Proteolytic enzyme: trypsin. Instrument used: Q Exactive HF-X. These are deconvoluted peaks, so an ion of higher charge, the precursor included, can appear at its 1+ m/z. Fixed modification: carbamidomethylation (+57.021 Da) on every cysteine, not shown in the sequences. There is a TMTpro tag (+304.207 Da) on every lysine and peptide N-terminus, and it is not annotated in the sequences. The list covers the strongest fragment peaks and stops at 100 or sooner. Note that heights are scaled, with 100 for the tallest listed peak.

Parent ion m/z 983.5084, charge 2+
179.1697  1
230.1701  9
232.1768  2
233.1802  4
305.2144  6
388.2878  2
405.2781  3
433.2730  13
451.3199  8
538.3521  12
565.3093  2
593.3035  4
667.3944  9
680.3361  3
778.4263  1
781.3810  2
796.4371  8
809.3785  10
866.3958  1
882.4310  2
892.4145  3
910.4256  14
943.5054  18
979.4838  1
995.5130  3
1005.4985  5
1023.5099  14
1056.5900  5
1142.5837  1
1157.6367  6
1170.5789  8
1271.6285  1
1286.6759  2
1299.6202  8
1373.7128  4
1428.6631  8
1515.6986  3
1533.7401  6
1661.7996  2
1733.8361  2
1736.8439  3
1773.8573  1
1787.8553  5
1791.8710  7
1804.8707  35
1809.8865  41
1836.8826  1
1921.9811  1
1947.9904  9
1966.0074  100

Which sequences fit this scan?
QCSETIFEESK 0.99

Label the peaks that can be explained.
1966.0074 [precursor], 943.5054 [y(5)], 910.4256 [b(5)], 1023.5099 [b(6)], 433.2730 [b(1)], 538.3521 [y(2)], 809.3785 [b(4)], 667.3944 [y(3)], 1170.5789 [b(7)], 1299.6202 [b(8)], 451.3199 [y(1)], 796.4371 [y(4)], 1428.6631 [b(9)], 1533.7401 [y(10)], 1157.6367 [y(7)], 305.2144 [cleaved tag], 1056.5900 [y(6)], 1005.4985 [b(6)-H2O], 593.3035 [b(2)], 1373.7128 [y(9)], 405.2781 [a(1)], 1515.6986 [b(10)], 680.3361 [b(3)], 995.5130 [a(6)], 892.4145 [b(5)-H2O], 781.3810 [a(4)], 565.3093 [a(2)], 882.4310 [a(5)], 1286.6759 [y(8)], 1142.5837 [a(7)], 778.4263 [y(4)-H2O], 1271.6285 [a(8)]

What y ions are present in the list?
y1, y2, y3, y4, y5, y6, y7, y8, y9 and y10.